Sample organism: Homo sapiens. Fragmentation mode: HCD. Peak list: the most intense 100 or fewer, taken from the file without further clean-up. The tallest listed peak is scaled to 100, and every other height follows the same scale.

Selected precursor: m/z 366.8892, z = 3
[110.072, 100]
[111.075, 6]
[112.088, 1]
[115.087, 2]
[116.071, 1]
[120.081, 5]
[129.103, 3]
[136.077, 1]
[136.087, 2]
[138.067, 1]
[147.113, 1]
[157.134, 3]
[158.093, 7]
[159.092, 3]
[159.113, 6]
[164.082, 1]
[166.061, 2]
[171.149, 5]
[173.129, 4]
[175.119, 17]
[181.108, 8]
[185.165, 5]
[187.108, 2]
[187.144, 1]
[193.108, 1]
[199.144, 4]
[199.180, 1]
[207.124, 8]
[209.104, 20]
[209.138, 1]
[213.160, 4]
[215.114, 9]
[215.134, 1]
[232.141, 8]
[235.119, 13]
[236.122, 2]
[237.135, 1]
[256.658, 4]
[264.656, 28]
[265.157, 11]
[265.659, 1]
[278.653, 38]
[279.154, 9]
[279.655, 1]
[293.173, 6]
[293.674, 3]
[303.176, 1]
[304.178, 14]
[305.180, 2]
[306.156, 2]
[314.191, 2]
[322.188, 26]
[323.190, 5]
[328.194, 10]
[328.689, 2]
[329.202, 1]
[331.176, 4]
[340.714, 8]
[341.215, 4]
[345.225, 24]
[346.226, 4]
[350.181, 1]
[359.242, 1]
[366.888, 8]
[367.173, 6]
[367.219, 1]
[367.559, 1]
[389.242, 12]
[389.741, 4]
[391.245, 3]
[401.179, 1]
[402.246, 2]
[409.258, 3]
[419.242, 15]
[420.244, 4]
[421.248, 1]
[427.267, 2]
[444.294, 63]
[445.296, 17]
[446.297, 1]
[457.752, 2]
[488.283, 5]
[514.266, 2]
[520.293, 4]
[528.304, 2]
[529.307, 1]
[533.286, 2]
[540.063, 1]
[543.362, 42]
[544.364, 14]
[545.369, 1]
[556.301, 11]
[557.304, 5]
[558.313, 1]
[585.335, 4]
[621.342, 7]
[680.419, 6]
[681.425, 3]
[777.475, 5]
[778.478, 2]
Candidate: HAIPHVVLGR
Certainty: 99%
PTMs: none | Chemical formula: C50H83N17O11 | Theoretical neutral mass: 1097.6458 Da | Error: -0.0 ppm | Cleavages seen: 8 of 9 | Protein match: Oxidative stress-induced growth inhibitor 1 (OSGIN1, Q9UJX0) | Taxon: Homo sapiens | Precursor neutral mass: 1097.646 Da | Order taken from the database: H1-A2
Assigned peaks: y1 at 175.119, y2 at 232.141, y3 at 345.225, y4 at 444.294, y5 at 543.362, y6 at 680.419, y6++ at 340.714, y7 at 777.475, y7++ at 389.242, b2 at 209.104, b3 at 322.188, b4 at 419.242, b5 at 556.301, b5++ at 278.653, y1-NH3 at 158.093, y2-NH3 at 215.114, y3-NH3 at 328.194, y4-NH3 at 427.267, b3-H2O at 304.178, a2 at 181.108, a4 at 391.245, a5 at 528.304, precursor+++ at 366.888, internal VV-CO at 171.149, internal VL-CO at 185.165, internal VV at 199.144, internal PH-CO at 207.124, internal HV-CO at 209.138, internal VL at 213.160, internal PH at 235.119, internal HV at 237.135, imm H at 110.072, imm R-NH3 at 112.088, imm H 13C at 111.075, internal PH 13C at 236.122, b5++ 13C at 279.154, b5++ 13C2 at 279.655, b3-H2O 13C at 305.180, b3 13C at 323.190, y6++ 13C at 341.215, y3 13C at 346.226, y7++ 13C at 389.741, b4 13C at 420.244, b4 13C2 at 421.248, y4 13C at 445.296, y4 13C2 at 446.297, a5 13C at 529.307, y5 13C at 544.364, y5 13C2 at 545.369, b5 13C at 557.304, y6 13C at 681.425, y7 13C at 778.478